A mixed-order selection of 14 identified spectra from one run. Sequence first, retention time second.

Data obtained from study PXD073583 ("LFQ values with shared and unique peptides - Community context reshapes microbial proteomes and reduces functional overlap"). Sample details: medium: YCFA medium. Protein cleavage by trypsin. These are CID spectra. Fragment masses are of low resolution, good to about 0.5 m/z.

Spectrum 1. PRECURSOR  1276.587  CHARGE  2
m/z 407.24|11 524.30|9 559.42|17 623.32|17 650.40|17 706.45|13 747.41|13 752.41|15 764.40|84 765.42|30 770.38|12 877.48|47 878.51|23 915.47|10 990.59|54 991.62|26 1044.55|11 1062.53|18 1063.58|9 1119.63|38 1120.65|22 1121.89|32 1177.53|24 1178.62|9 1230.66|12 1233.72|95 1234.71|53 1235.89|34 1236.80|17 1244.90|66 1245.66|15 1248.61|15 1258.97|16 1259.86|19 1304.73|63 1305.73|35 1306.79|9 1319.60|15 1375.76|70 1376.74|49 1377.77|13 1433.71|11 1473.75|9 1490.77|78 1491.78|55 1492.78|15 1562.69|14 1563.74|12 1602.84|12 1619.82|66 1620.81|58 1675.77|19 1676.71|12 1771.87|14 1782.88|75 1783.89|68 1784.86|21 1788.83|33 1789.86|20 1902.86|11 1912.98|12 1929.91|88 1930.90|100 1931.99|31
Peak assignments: 1930.90 (y16 isotope); 1233.72 (y10); 1929.91 (y16); 764.40 (y6); 1490.77 (y13); 1782.88 (y15); 1375.76 (y12); 1783.89 (y15 isotope); 1619.82 (y14); 1304.73 (y11); 1620.81 (y14 isotope); 1491.78 (y13 isotope); 990.59 (y8); 1234.71 (y10 isotope); 1376.74 (y12 isotope); 877.48 (y7); 1119.63 (y9); 1305.73 (y11 isotope); 1788.83 (b16); 1121.89 (y20++); 765.42 (y6 isotope); 991.62 (y8 isotope); 1177.53 (b10); 878.51 (y7 isotope); 1120.65 (y9 isotope); 1789.86 (b16 isotope); 1675.77 (b15); 1062.53 (b9); 623.32 (b6); 650.40 (y5); 1319.60 (b12); 752.41 (b7-H2O); 1248.61 (b11); 1771.87 (b16-NH3); 1562.69 (b14); 747.41 (y6-NH3); 770.38 (b7); 1912.98 (y16-NH3); 1676.71 (b15 isotope); 1230.66 (b11-H2O); 1602.84 (y14-NH3); 1563.74 (b14 isotope); 1044.55 (b9-H2O); 407.24 (y3); 1902.86 (b17); 1433.71 (b13); 915.47 (b8-H2O); 1178.62 (b10 isotope); 1063.58 (b9 isotope); 524.30 (b5); 1473.75 (y13-NH3)
Candidate: M[+15.9949]YGVGVFYEDAANELINNEYPK (secure)
tR = 77.0 min

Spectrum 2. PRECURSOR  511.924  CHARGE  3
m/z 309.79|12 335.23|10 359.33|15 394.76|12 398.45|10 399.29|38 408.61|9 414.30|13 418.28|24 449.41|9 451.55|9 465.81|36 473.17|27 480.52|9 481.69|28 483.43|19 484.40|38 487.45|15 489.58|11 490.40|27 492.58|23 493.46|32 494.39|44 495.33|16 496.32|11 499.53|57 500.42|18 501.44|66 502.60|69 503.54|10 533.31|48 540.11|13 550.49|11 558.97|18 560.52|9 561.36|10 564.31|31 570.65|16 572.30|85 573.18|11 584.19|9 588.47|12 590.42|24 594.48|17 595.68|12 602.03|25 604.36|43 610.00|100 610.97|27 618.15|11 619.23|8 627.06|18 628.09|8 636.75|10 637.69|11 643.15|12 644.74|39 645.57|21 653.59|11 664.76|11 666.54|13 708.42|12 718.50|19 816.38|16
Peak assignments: 572.30 (b5); 501.44 (b4 or b9++); 533.31 (y4); 604.36 (y5); 465.81 (b8++); 418.28 (y3); 718.50 (y6); 558.97 (b10++); 816.38 (b7); 414.30 (b3); 573.18 (b5 isotope); 335.23 (b6++)
Candidate: KWVSAPFNADGWR (secure)
tR = 63.1 min

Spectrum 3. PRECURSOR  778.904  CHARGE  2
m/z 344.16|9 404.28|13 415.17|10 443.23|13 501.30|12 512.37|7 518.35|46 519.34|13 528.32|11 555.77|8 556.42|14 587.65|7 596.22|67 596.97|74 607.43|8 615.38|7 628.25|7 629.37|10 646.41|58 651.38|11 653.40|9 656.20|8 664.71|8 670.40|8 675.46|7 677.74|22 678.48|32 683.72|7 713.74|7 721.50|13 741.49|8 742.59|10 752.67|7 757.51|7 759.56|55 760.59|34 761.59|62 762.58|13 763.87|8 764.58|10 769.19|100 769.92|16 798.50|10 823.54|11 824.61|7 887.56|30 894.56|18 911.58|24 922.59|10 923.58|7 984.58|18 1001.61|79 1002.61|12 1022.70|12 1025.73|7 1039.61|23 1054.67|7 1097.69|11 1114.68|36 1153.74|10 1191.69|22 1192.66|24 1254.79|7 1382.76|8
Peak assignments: 1001.61 (y8); 646.41 (y5); 759.56 (y6); 518.35 (y4); 1114.68 (y9); 760.59 (y6 isotope); 887.56 (y7); 911.58 (b8); 1039.61 (b9); 984.58 (y8-NH3); 894.56 (b8-NH3); 769.92 (parent-H2O++); 556.42 (b5); 404.28 (y3); 443.23 (b4); 519.34 (y4 isotope); 1002.61 (y8 isotope); 501.30 (y4-NH3 or y8++); 528.32 (a5); 1097.69 (y9-NH3); 798.50 (b7); 1153.74 (b10); 629.37 (y5-NH3); 344.16 (b3); 653.40 (b6-NH3); 670.40 (b6); 607.43 (y10++); 1382.76 (b12); 741.49 (y6-H2O); 1254.79 (b11)
Candidate: LDDVLNQLQNTQR (secure)
tR = 54.6 min

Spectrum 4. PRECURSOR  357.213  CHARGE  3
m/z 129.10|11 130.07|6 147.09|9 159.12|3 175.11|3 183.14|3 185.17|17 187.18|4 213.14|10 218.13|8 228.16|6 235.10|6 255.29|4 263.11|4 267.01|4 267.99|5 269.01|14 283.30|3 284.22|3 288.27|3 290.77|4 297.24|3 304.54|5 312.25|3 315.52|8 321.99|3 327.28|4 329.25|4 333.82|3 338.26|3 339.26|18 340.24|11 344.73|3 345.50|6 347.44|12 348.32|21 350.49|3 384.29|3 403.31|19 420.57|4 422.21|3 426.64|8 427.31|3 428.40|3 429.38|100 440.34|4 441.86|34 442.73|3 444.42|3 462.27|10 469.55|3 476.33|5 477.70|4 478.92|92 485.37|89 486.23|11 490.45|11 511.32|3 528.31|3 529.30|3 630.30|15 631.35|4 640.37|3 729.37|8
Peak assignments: 429.38 (y8++); 478.92 (y9++); 185.17 (a2); 630.30 (y6); 269.01 (b5++); 129.10 (y1-H2O); 213.14 (b2); 462.27 (y4 or b9++); 147.09 (y1); 729.37 (y7); 218.13 (y2); 631.35 (y6 isotope); 440.34 (b4)
Candidate: IVKVPADEAK (secure)
tR = 19.8 min

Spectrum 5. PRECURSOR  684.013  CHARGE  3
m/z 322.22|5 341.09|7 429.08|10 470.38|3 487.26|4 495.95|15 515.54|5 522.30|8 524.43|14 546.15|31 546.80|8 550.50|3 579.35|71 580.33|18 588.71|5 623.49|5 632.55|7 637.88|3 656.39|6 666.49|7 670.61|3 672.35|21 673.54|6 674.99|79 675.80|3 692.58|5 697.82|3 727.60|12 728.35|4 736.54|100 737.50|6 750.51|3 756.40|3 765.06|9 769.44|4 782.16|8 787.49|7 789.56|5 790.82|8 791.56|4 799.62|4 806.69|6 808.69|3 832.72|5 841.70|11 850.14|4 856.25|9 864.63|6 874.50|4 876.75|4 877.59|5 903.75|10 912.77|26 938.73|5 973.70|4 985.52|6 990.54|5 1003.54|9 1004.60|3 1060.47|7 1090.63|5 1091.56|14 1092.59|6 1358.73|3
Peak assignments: 736.54 (b15++); 579.35 (y5); 912.77 (y18++); 580.33 (y5 isotope); 495.95 (y9++); 524.43 (y10++); 727.60 (b15-H2O++); 841.70 (y16++); 903.75 (y18-H2O++ or y18-NH3++); 765.06 (b16++); 1003.54 (b10); 522.30 (y4); 782.16 (y15-H2O++); 790.82 (y15++); 632.55 (y12++); 1060.47 (b11); 787.49 (b8); 985.52 (b10-H2O); 656.39 (b7); 990.54 (y9); 322.22 (y2); 769.44 (b8-H2O); 874.50 (b9); 1004.60 (b10 isotope); 1358.73 (b14); 470.38 (b5); 697.82 (y13++)
Candidate: LLAATGEMSEGPSNIGSIFR (secure)
tR = 68.6 min

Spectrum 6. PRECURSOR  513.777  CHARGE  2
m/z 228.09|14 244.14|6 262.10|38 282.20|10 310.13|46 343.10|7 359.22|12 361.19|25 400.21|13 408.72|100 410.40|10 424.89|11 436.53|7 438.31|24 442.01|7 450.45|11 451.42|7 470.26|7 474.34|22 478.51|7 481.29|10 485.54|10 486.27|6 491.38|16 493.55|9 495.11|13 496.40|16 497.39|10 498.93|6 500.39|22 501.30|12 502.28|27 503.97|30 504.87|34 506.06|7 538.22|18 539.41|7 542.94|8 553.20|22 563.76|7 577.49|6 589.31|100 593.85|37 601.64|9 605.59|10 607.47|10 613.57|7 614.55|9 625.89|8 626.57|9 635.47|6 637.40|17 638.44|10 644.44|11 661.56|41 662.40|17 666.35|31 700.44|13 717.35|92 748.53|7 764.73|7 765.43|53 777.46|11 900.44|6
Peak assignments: 408.72 (y7++); 589.31 (y5); 717.35 (y6); 765.43 (b7); 310.13 (b3); 262.10 (y2); 504.87 (parent-H2O++); 666.35 (b6); 361.19 (y3); 438.31 (b4); 553.20 (b5); 474.34 (y4); 359.22 (y6++); 282.20 (a3); 748.53 (b7-NH3); 343.10 (y3-H2O); 244.14 (y2-H2O)
Candidate: [-17.0265]-QVVQDLVDK (secure)
tR = 55.9 min

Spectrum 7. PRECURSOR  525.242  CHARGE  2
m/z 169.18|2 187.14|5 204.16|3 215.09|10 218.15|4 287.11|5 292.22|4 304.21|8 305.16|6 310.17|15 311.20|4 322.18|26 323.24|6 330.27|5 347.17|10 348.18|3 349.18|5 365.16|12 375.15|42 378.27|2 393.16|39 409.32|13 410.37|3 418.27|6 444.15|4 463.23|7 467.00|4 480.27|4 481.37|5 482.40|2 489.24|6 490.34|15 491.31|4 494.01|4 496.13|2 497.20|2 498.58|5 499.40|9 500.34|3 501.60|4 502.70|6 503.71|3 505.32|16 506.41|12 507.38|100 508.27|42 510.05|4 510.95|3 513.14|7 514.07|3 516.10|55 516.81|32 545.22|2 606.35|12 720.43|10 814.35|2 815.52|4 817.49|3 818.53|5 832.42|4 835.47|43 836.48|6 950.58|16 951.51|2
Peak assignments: 516.10 (parent-H2O++); 835.47 (y8); 505.32 (y5); 950.58 (y9); 409.32 (y8-H2O++); 606.35 (y6); 215.09 (b2); 347.17 (y3); 720.43 (y7); 418.27 (y4); 836.48 (y8 isotope); 187.14 (a2); 832.42 (b8); 218.15 (y2); 444.15 (b4); 817.49 (y8-H2O); 545.22 (b5); 814.35 (b8-H2O); 951.51 (y9 isotope)
Candidate: VDDNTSAEAK (secure)
tR = 13.4 min

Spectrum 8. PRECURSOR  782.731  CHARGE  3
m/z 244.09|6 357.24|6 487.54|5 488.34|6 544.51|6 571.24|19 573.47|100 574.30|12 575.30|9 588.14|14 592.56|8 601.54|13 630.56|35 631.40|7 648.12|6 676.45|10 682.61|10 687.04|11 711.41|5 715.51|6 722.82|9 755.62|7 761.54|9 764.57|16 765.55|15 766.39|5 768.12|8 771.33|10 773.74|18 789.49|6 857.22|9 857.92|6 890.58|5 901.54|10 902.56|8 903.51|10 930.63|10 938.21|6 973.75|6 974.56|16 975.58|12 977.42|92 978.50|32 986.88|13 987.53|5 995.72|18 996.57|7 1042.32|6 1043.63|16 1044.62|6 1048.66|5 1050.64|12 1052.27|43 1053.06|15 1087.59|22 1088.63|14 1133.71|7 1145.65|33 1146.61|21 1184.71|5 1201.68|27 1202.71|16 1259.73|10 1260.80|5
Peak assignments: 573.47 (y10++); 1052.27 (b19++); 630.56 (y11++); 1145.65 (y10); 1201.68 (b11); 1087.59 (b10); 1146.61 (y10 isotope); 995.72 (b18++); 974.56 (b9); 1202.71 (b11 isotope); 1088.63 (b10 isotope); 601.54 (b11++ or y5); 975.58 (b9 isotope); 1050.64 (y19++); 687.04 (y12++); 901.54 (y8); 903.51 (b8); 1259.73 (y11); 592.56 (b11-H2O++); 488.34 (y4); 544.51 (b10++); 715.51 (y6); 244.09 (y2); 1184.71 (b11-NH3); 1260.80 (y11 isotope); 1048.66 (y9)
Candidate: FVQDKDGLAINPM[+15.9949]GENIMLPK (secure)
tR = 58.0 min

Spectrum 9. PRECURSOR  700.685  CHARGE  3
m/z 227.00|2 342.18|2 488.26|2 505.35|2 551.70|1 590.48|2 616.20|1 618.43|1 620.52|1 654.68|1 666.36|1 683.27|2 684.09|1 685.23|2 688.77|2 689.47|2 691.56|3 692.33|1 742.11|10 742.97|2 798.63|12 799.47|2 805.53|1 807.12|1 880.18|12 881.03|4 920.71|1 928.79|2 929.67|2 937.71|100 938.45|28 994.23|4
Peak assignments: 937.71 (y15++); 880.18 (y14++); 798.63 (y13++); 742.11 (y12++); 994.23 (y16++); 590.48 (a5); 685.23 (y11++)
Candidate: LIDYINEHPEFIQPESR (secure)
tR = 58.4 min

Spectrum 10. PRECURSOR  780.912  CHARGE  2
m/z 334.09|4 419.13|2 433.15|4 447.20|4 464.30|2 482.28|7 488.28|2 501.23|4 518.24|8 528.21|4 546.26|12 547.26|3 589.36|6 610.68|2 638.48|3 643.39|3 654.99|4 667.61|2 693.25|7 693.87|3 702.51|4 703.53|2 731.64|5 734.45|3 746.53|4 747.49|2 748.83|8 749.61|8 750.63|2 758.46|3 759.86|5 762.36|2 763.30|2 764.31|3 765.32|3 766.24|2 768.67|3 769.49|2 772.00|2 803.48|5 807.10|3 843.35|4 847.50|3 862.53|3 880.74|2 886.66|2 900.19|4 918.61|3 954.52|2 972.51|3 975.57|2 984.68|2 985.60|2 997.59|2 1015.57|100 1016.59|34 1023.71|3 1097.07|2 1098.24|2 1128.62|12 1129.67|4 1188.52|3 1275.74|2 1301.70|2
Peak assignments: 1015.57 (y9); 1016.59 (y9 isotope); 546.26 (b5); 1128.62 (y10); 518.24 (a5); 589.36 (y5); 803.48 (y7); 1129.67 (y10 isotope); 528.21 (b5-H2O); 433.15 (b4); 702.51 (y6); 1188.52 (b11); 758.46 (b7); 547.26 (b5 isotope); 972.51 (b9); 643.39 (b6); 1275.74 (y11); 997.59 (y9-H2O); 954.52 (b9-H2O); 703.53 (y6 isotope); 1301.70 (b12); 488.28 (y4)
Candidate: VGEM[+15.9949]LPDTITDIIK (secure)
tR = 70.3 min

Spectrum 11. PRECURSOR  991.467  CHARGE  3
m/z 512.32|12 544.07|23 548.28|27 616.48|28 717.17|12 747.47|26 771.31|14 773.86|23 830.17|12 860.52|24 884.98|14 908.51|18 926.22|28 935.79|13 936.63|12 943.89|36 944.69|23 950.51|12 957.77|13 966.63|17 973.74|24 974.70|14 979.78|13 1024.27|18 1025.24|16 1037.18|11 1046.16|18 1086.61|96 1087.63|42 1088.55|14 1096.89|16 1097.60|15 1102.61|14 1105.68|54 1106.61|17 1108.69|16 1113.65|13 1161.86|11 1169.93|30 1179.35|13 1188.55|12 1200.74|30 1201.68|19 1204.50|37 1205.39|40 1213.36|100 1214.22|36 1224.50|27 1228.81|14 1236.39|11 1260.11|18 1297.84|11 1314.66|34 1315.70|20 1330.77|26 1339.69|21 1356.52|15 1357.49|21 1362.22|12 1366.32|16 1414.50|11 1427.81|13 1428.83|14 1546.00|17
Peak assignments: 1213.36 (y20++); 1086.61 (y9); 1105.68 (y18++); 1087.63 (y9 isotope); 1204.50 (b10); 943.89 (b16++); 1314.66 (y11); 1169.93 (y19++); 1200.74 (y10); 616.48 (y5); 548.28 (b5); 747.47 (y6); 860.52 (y7); 544.07 (y9++); 1315.70 (y11 isotope); 1201.68 (y10 isotope); 1024.27 (y17++); 966.63 (y16++); 771.31 (y13++); 884.98 (y15++); 1428.83 (y12 isotope); 1427.81 (y12); 1113.65 (b19++); 1179.35 (b20++); 717.17 (b12++); 830.17 (b14++); 1236.39 (b21++)
Candidate: TMDTVSQYDYNNLLNNPELMNQLNK (secure)
tR = 75.2 min

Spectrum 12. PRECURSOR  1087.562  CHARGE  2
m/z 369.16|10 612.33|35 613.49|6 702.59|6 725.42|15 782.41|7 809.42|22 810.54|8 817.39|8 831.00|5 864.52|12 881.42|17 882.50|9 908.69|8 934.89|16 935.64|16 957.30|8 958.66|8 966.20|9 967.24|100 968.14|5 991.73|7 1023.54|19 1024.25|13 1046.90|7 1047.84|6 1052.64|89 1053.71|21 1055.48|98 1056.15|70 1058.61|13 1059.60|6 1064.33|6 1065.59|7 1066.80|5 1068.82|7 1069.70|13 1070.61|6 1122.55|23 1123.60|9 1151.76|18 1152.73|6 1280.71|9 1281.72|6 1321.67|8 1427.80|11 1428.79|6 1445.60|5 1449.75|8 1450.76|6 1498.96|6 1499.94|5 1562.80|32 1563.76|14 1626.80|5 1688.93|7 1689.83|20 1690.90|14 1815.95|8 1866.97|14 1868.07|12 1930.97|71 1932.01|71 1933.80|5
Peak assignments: 967.24 (y17++); 1052.64 (y10); 1930.97 (b17); 1932.01 (b17 isotope); 612.33 (y6); 1562.80 (b13); 1122.55 (b9); 1053.71 (y10 isotope); 1023.54 (b8); 1151.76 (y11); 725.42 (y7); 1563.76 (b13 isotope); 1427.80 (y13); 966.20 (b17++); 1123.60 (b9 isotope); 1280.71 (y12); 908.69 (b16++); 1449.75 (b12); 1815.95 (b16); 613.49 (y6 isotope); 1450.76 (b12 isotope); 1152.73 (y11 isotope); 1281.72 (y12 isotope); 1428.79 (y13 isotope)
Candidate: KIPM[+15.9949]FNFEVPTELPGVDPK (secure)
tR = 72.1 min

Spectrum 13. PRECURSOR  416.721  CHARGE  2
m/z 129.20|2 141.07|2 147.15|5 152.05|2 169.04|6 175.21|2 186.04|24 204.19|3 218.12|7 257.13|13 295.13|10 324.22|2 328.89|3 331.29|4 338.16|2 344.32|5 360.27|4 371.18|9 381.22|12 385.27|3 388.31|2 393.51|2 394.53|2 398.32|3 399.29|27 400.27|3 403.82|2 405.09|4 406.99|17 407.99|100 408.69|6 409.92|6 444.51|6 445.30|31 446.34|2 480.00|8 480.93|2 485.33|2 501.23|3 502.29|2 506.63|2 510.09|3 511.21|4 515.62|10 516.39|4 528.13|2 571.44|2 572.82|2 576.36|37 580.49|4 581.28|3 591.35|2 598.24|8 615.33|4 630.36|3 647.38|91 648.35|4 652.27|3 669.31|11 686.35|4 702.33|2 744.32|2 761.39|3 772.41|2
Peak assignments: 407.99 (parent-H2O++); 647.38 (y6); 576.36 (y5); 445.30 (y4); 186.04 (b2); 257.13 (b3); 381.22 (y7++); 669.31 (b7-NH3); 371.18 (b4-NH3); 598.24 (b6-NH3); 218.12 (y2); 169.04 (b2-NH3); 147.15 (y1); 331.29 (y3); 615.33 (b6); 648.35 (y6 isotope); 686.35 (b7); 630.36 (y6-NH3); 761.39 (y7); 388.31 (b4); 446.34 (y4 isotope); 324.22 (y6++); 129.20 (y1-H2O)
Candidate: ANAMNIAK (secure)
tR = 19.5 min

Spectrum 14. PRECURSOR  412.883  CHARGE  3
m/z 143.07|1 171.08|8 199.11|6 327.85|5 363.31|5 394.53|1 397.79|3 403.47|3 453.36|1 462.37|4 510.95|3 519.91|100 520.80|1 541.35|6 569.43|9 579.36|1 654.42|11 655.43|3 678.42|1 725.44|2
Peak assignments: 519.91 (y9++); 569.43 (y10++); 171.08 (a2); 199.11 (b2); 462.37 (y8++); 510.95 (y9-H2O++); 397.79 (y7++); 579.36 (y5)
Candidate: VVDETNPHVAR (secure)
tR = 18.3 min